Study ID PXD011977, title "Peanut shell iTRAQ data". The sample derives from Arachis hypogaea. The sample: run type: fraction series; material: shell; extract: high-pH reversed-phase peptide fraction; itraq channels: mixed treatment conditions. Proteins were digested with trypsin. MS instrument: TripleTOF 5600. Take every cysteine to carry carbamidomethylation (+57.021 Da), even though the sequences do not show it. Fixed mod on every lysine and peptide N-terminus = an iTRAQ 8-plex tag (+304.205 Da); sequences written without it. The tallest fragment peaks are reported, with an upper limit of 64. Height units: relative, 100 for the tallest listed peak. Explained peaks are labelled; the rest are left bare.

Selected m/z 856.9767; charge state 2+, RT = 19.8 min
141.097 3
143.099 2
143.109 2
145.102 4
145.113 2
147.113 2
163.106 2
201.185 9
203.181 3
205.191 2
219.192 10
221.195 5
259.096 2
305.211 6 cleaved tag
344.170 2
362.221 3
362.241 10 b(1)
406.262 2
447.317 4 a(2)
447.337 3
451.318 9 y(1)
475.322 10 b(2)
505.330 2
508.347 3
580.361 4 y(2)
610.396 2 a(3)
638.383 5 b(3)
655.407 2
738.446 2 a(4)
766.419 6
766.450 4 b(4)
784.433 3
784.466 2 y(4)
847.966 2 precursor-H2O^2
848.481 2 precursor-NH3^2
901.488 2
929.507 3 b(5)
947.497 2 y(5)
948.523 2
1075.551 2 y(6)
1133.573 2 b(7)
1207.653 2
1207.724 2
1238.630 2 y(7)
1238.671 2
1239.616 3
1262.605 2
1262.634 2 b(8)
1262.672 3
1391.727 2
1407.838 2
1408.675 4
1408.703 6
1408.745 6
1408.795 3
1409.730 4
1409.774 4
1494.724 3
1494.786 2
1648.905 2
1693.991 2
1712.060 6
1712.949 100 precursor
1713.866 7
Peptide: GIYQYGFEK (prob. 0.99)
Mods: only the fixed ones
Elemental formula: C67[13C]14H121N17[15N]2O21
Calculated monoisotopic mass: 1711.9395 Da
Precursor error: -0.4 ppm
Intensity explained: 55%